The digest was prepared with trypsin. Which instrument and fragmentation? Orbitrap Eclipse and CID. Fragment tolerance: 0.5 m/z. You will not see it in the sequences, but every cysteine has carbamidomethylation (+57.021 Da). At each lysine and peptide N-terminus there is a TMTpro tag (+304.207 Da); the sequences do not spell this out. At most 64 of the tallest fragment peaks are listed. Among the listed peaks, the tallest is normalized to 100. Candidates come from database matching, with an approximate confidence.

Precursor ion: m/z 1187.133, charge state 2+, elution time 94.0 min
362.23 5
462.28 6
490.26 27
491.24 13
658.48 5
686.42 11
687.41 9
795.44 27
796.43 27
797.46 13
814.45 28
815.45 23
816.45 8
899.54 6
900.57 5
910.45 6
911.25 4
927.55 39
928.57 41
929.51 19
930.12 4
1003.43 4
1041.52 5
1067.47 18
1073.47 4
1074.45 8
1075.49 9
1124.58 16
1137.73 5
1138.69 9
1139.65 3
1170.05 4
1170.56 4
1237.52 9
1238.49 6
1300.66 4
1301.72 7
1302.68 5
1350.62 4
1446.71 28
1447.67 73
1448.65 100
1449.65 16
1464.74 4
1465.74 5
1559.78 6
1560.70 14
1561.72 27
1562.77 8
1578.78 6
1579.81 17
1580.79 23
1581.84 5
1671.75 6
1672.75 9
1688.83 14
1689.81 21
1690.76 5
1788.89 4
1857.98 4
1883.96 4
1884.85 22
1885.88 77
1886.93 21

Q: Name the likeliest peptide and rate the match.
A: GQPVQLPLYYDNYFVPR (confident, 99%)

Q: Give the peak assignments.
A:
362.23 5 b1
462.28 6 a2
490.26 27 b2
491.24 13 n/a
658.48 5 a4
686.42 11 b4
687.41 9 n/a
795.44 27 y6
796.43 27 b5-H2O
797.46 13 n/a
814.45 28 b5
815.45 23 n/a
816.45 8 n/a
899.54 6 a6
900.57 5 n/a
910.45 6 n/a
911.25 4 n/a
927.55 39 b6
928.57 41 n/a
929.51 19 n/a
930.12 4 n/a
1003.43 4 n/a
1041.52 5 n/a
1067.47 18 n/a
1073.47 4 y8
1074.45 8 n/a
1075.49 9 n/a
1124.58 16 n/a
1137.73 5 b8
1138.69 9 n/a
1139.65 3 n/a
1170.05 4 n/a
1170.56 4 n/a
1237.52 9 n/a
1238.49 6 n/a
1300.66 4 b9
1301.72 7 n/a
1302.68 5 n/a
1350.62 4 n/a
1446.71 28 y11
1447.67 73 n/a
1448.65 100 n/a
1449.65 16 n/a
1464.74 4 n/a
1465.74 5 n/a
1559.78 6 y12
1560.70 14 n/a
1561.72 27 b11-NH3
1562.77 8 b11-NH3 iso1
1578.78 6 b11
1579.81 17 n/a
1580.79 23 n/a
1581.84 5 n/a
1671.75 6 n/a
1672.75 9 n/a
1688.83 14 n/a
1689.81 21 n/a
1690.76 5 n/a
1788.89 4 n/a
1857.98 4 n/a
1883.96 4 y15
1884.85 22 n/a
1885.88 77 n/a
1886.93 21 n/a

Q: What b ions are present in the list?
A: b1, b2, b4, b5, b6, b8, b9 and b11.